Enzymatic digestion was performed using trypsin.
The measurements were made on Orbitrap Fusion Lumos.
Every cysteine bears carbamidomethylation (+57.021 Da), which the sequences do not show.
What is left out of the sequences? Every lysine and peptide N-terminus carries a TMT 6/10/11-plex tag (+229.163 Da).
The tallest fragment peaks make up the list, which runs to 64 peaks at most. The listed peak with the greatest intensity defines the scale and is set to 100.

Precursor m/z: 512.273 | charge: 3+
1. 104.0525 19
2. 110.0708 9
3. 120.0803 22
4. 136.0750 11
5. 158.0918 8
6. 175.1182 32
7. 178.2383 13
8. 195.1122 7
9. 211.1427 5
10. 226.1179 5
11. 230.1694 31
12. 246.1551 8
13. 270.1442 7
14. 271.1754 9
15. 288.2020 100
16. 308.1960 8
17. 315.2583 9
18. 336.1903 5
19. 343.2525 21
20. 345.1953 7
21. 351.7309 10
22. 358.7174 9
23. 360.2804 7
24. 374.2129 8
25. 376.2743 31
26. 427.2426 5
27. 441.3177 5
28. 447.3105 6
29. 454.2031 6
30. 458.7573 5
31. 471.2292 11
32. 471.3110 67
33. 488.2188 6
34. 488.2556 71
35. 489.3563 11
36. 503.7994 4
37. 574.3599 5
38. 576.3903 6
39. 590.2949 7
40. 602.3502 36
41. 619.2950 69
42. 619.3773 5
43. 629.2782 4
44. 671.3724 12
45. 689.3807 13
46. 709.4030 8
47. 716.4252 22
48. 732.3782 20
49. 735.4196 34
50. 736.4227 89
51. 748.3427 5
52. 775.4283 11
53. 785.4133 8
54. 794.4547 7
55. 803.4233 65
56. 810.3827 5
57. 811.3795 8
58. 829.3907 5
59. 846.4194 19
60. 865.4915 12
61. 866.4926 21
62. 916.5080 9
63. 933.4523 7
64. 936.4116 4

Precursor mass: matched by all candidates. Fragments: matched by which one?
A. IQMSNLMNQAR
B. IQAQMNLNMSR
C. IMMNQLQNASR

A (IQMSNLMNQAR).

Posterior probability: 0.99
Fragment assignments: 175.12 [y1 +R], 246.16 [y2 +A], 374.21 [y3 +Q], 488.26 [y4 +N], 619.30 [y5 +M], 732.38 [y6 +L], 846.42 [y7 +N], 933.45 [y8 +S], 343.25 [b1 +I], 471.31 [b2 +Q], 602.35 [b3 +M], 689.38 [b4 +S], 803.42 [b5 +N], 916.51 [b6 +L], 158.09 [y1-NH3], 471.23 [y4-NH3], 829.39 [y7-NH3], 671.37 [b4-H2O], 785.41 [b5-H2O], 315.26 [a1], 574.36 [a3], 775.43 [a5], 104.05 [Imm-M], 230.17 [intact tag]